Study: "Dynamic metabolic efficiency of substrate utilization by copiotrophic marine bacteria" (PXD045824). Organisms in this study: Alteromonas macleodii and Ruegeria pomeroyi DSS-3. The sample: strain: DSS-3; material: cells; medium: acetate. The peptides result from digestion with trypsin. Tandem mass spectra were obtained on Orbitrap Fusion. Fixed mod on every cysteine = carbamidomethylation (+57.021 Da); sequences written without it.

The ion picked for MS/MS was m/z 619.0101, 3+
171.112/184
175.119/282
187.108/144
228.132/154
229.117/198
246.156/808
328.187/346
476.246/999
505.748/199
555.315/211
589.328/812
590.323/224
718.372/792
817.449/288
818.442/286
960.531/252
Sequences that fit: {"VDLVQVIEAAVELTEAR": "99%"}
Monoisotopic mass: 1854.0098 Da; Intensity explained: 80%; Cleavages seen: 7 of 16; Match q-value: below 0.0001; From protein: C4-dicarboxylate transport sensor protein DctB (SPO2630, Q5LQ66); Protein positions: 427-443
Annotated peaks: 171.112 = int. AV, 175.119 = y1, 187.108 = a2, 228.132 = int. VQ, 229.117 = int. DL, 246.156 = y2, 328.187 = b3, 476.246 = y4, 555.315 = b5, 589.328 = y5, 718.372 = y6